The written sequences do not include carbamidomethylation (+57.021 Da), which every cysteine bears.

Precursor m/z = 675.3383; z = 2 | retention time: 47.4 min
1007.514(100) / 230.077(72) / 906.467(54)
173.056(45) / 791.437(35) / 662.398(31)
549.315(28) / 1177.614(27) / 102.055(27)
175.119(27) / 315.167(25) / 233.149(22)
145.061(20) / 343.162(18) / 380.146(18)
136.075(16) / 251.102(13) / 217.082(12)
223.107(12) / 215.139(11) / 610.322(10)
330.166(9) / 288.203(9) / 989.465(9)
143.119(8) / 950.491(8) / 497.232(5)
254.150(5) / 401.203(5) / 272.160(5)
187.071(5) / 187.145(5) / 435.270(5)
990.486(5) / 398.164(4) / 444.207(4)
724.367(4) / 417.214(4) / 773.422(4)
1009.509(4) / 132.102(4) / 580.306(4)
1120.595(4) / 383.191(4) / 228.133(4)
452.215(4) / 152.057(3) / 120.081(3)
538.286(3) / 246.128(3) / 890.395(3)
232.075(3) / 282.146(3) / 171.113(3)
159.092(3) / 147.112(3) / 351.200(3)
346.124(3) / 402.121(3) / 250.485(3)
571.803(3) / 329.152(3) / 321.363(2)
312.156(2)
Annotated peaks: 175.119 (y1) | 288.203 (y2) | 435.270 (y3) | 549.315 (y4) | 662.398 (y5) | 791.437 (y6) | 906.467 (y7) | 1007.514 (y8) | 1120.595 (y9) | 1177.614 (y10) | 173.056 (b1) | 230.077 (b2) | 343.162 (b3) | 444.207 (b4) | 773.422 (y6-H2O) | 990.486 (y8-NH3) | 580.306 (y10-H2O++) | 145.061 (a1) | 315.167 (a3) | 143.119 (internal-GL-CO) | 171.113 (internal-GL) | 187.145 (internal-LT-CO) | 215.139 (internal-LT) | 217.082 (internal-TD) | 228.133 (internal-IN) | 254.150 (internal-GLT-H2O) | 272.160 (internal-GLT) | 312.156 (internal-LTD-H2O) | 330.166 (internal-LTD) | 346.124 (internal-TDE) | 102.055 (imm E) | 120.081 (imm F)
Putative peptide: [+43.0058]-EGLTDEINFLR
Chance of being right: 99%
Other contenders: none
Elemental formula: C58H92N16O21
Calculated mass: 1348.6623 Da
Error: -0.2 ppm
Bonds covered: 10 of 10
Source protein: Keratin, type II cytoskeletal 8 (KRT8, P05787)
Protein's organism: Homo sapiens

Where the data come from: Species sampled: Homo sapiens. Sample details: run type: fraction series; strain: Hep3B; material: cells; health: hepatocellular carcinoma; method: Q Exactive, data-dependent LC-MS/MS; fraction: fraction 3. MS/MS fragmentation: HCD.